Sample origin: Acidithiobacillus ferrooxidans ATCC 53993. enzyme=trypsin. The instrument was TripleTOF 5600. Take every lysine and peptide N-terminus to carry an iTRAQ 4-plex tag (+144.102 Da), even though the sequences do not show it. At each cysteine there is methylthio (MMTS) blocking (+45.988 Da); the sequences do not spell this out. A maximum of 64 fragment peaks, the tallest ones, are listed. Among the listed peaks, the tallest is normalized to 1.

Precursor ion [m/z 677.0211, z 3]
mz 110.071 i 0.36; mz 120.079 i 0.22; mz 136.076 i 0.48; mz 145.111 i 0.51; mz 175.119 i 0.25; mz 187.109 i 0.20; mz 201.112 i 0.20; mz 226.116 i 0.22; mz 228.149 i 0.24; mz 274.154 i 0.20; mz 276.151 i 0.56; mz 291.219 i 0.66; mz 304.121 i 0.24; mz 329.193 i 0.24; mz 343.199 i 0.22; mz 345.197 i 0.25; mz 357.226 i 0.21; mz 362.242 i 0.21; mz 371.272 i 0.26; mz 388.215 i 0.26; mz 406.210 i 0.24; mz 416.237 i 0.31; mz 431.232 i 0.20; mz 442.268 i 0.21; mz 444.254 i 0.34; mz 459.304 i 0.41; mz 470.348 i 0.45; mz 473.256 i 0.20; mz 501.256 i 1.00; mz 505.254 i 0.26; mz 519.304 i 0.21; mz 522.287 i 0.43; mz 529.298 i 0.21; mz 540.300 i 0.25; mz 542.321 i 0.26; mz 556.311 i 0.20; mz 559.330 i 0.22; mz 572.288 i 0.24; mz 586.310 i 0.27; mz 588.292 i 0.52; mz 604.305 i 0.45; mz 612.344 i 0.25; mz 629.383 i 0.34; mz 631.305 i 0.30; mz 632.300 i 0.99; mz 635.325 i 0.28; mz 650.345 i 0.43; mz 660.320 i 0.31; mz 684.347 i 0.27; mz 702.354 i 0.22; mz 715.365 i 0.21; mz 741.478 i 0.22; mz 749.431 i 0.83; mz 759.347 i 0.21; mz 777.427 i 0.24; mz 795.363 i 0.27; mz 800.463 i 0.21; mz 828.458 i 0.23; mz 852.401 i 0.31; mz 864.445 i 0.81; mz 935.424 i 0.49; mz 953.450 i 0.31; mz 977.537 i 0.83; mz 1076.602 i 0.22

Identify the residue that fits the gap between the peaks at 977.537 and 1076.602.
The gap equals 99.065 and corresponds to valine (V), which has a residue mass of 99.068.

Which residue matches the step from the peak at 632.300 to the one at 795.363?
The observed gap, 163.063, agrees with the residue mass of tyrosine (Y), 163.063.

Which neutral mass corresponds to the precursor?
In daltons, 2028.041, from (m/z − 1.00728) × 3.

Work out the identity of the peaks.
immonium F 120.079 | immonium Y 136.076 | y1 175.119 | internal PAG 226.116 | b1 276.151 | y3-NH3 406.210 | a3 416.237 | b4 501.256 | a5 604.305 | b5 632.300 | y6 749.431 | b6 795.363 | b7 852.401 | y7 864.445 | b8-H2O 935.424 | b8 953.450 | y8 977.537 | y9 1076.602

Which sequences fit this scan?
{"MPAGMYGTVIDVQVFTR": 0.99}

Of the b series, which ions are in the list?
b1, b4, b5, b6, b7 and b8.

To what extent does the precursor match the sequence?
Using the theoretical m/z of 677.0171, one obtains an error of +5.9 ppm.

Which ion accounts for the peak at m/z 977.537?
The signal at m/z 977.537 corresponds to y8, namely the last 8 residues (IDVQVFTR), charge 1+.

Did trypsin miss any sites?
Zero missed sites.